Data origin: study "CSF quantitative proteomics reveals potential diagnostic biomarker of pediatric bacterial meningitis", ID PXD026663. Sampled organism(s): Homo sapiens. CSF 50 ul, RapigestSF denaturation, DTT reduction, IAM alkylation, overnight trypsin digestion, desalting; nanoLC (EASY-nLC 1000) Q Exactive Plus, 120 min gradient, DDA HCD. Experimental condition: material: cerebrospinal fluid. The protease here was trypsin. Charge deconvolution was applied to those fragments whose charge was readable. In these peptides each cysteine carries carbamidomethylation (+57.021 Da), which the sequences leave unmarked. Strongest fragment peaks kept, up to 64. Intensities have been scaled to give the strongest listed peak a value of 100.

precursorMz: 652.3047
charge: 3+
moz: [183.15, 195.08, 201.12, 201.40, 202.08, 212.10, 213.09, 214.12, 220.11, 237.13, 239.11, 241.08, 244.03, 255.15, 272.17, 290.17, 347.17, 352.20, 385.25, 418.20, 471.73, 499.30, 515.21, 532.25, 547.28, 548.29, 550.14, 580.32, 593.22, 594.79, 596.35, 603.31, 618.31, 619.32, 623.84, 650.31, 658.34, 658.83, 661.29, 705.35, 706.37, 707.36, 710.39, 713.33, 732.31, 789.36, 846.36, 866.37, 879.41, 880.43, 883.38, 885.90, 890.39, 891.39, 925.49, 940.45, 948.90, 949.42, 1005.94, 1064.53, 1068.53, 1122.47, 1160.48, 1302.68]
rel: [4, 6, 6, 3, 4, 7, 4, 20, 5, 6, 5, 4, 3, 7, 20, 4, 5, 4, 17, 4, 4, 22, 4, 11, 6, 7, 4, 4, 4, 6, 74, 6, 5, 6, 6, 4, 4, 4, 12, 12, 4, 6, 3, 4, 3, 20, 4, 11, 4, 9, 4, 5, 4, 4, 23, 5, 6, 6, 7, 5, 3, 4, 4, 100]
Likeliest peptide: (ac)-DIQM(ox)TQSTSSLSASLGDR - 60%; else other - 40%
Neutral mass: 1953.892 Da
Fragment ions:
347.17 y3
547.28 y5
618.31 y6
705.35 y7